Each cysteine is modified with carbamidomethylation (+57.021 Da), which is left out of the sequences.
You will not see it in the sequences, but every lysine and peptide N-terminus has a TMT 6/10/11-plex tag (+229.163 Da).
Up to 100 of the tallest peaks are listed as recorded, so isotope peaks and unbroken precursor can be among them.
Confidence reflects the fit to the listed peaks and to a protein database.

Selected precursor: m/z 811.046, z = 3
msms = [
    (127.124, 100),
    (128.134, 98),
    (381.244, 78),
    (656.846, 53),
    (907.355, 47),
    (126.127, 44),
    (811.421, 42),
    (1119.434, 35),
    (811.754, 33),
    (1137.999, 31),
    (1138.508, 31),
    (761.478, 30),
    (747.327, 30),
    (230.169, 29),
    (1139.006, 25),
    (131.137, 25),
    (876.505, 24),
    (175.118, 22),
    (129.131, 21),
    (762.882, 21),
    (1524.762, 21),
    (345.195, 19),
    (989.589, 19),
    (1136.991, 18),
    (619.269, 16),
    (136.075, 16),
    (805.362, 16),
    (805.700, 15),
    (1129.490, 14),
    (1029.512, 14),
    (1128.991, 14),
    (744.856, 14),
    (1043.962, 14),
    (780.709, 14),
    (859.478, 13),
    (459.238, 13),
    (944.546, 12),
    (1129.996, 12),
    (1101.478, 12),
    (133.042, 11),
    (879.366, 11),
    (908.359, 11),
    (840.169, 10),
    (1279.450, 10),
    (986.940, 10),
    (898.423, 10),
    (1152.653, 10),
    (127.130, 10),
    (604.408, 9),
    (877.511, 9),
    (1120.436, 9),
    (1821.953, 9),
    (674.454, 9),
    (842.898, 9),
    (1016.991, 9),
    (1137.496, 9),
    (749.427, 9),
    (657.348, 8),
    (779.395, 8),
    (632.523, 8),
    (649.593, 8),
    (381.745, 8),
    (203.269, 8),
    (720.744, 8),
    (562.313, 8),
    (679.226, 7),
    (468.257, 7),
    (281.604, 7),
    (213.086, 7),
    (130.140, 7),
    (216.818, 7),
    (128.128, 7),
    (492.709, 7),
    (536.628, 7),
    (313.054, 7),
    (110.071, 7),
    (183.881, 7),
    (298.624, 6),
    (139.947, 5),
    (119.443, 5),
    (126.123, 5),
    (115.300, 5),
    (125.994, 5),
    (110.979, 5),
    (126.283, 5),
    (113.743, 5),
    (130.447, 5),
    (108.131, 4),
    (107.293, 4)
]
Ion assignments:
ion	m/z
tag reporter	126.123
tag reporter	126.127
tag reporter	127.124
tag reporter	127.130
tag reporter	128.128
tag reporter	128.134
tag reporter	129.131
tag reporter	130.140
tag reporter	131.137
Imm-C(cam)	133.042
Imm-Y	136.075
y1	175.118
internal-PD	213.086
intact tag	230.169
b1	345.195
y5++	381.244
y5++ 13C	381.745
b2	459.238
b3	619.269
y9++	656.846
y9++ 13C	657.348
y4	674.454
b4	747.327
y5	761.478
y11++	762.882
precursor-NH3+++	805.362
precursor-NH3+++ 13C	805.700
y12++	842.898
y6-NH3	859.478
y6	876.505
y6 13C	877.511
a5	879.366
y13-NH3++	898.423
b5	907.355
b5 13C	908.359
y14++	986.940
y7	989.589
y15++	1043.962
b7	1119.434
b7 13C	1120.436
b15++	1128.991
b15++ 13C	1129.490
b15++ 13C2	1129.996
y8	1152.653
b8	1279.450
y11	1524.762
Rank 1: DNCQCPDCYLDSAKAR 0.99
PTMs: only the fixed ones
Molecular formula: C93[13C]8H161N27[15N]2O34S3
Monoisotopic mass: 2430.1132 Da
Matched intensity: 69%
Bond coverage: 12 of 15
From protein: gamma-butyrobetaine dioxygenase (BBOX1, A0ABI7XT10)
Protein's organism: Felis catus
Order not shown by the fragments: P6-D7, A13-A15

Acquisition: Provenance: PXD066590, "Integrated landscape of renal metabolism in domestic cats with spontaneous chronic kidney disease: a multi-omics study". Source organism: Felis catus. Enzymatic digestion was performed using trypsin. Acquired on Orbitrap Fusion Lumos.